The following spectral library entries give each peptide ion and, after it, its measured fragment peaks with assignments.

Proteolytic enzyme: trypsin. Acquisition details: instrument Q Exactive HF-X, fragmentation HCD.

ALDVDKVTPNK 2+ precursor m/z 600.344
101.073 5
129.104 34 y1-H2O
130.088 12 y1-NH3
141.104 6
147.115 22 y1
157.136 100 a2
169.099 8
169.136 5
175.121 6
185.131 45 b2
187.110 11 int. DV-CO
197.131 4
201.125 6 int. VT
204.136 6
212.106 16 int. PN
215.106 5 int. DV
226.122 5
229.120 5 int. LD
230.118 4
244.132 8 y2-NH3
254.153 8
257.128 4
261.159 11 y2
300.159 60 b3
325.192 7
330.131 5
340.202 4 y3-H2O
341.186 10 y3-NH3
358.213 51 y3
371.235 9 a4
399.229 6 b4
401.233 4 y7++
450.766 11 y8++
458.231 4 int. DVDK
459.262 26 y4
471.279 7
487.210 7
508.281 34 y9++
514.256 7 b5
543.324 4
558.334 15 y5
564.825 20 y10++
572.331 43
581.771 5
582.270 7
591.345 6
591.842 6
640.338 4
658.348 15
686.426 19 y6
723.412 6 b7-H2O
741.423 11 b7
784.438 4
801.456 37 y7
818.267 4
824.473 5
842.473 17 b8
900.527 18 y8
912.530 7
931.349 7
997.564 5
998.523 8 y9-NH3
1015.554 57 y9
1030.420 4
Probability correct: 0.99

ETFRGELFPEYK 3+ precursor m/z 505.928
102.057 9 a1
103.056 4
110.073 5
120.083 100 imm. F
129.104 16 y1-H2O
130.088 5 y1-NH3
132.104 24
136.078 8 imm. Y
140.072 4
147.115 12 y1
173.131 12
175.122 4
185.094 3
185.167 3
187.074 3 int. GE
187.110 5
199.111 4 int. PE-CO
200.141 4
201.126 3
213.089 3 b2-H2O
227.105 17 int. PE
231.174 6
249.127 4 int. TF
268.643 15 y4++
278.157 3
292.169 4 y2-H2O
310.180 35 y2
318.681 3
326.176 3
343.175 3 int. RGE
390.193 11
417.225 3
421.214 6 y3-H2O
437.220 3
439.226 4 y3
480.222 4
490.241 4
516.263 6 b4-H2O
536.278 51 y4
551.263 7
572.289 3
573.286 9 b5-H2O
643.339 5 y10++
664.351 4
666.288 6
674.332 5
679.393 3
680.393 3
683.348 8 y5
693.865 3 y11++
700.350 3
702.328 39 b6-H2O
720.340 6 b6
762.352 3
765.363 5
779.376 28
787.416 6
797.409 3
815.414 29 b7-H2O
833.425 8 b7
878.447 9
879.450 9
934.488 3
962.483 3 b8-H2O
Probability correct: 0.99

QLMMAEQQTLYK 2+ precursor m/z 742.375
101.073 18 a1
104.055 68 imm. M
110.073 14
120.083 39
129.104 54 y1-H2O
130.088 22 y1-NH3
136.077 39 imm. Y
147.115 56 y1
159.094 51
169.136 11
175.122 21
196.147 26
197.131 46
207.115 13
214.158 100 a2
224.142 39 b2-H2O
226.122 11
242.153 72 b2
244.133 14
249.127 19
261.159 60
265.122 30
275.106 11
275.211 14
277.122 12
301.133 14
304.118 23
310.180 43 y2
325.192 12
355.185 19 b3-H2O
356.168 86 b3-NH3
373.195 45 b3
392.149 13
411.213 22
423.267 16 y3
447.242 25
454.248 19
482.247 31 y8-NH3++
487.213 21 b4-NH3
524.317 22 y4
558.249 15 b5-NH3
597.315 11
642.839 13
643.339 17
652.376 16 y5
724.370 15
725.360 22
733.373 88 p-H2O++
745.424 14
763.404 10 y6-NH3
765.427 15
780.435 33 y6
836.480 12
909.482 53 y7
935.538 18
937.530 29
959.513 15
980.518 93 y8
1022.561 18
1050.619 13
1111.560 60 y9
1156.554 11 b10-H2O
1193.640 18
1242.603 76 y10
Probability correct: 0.99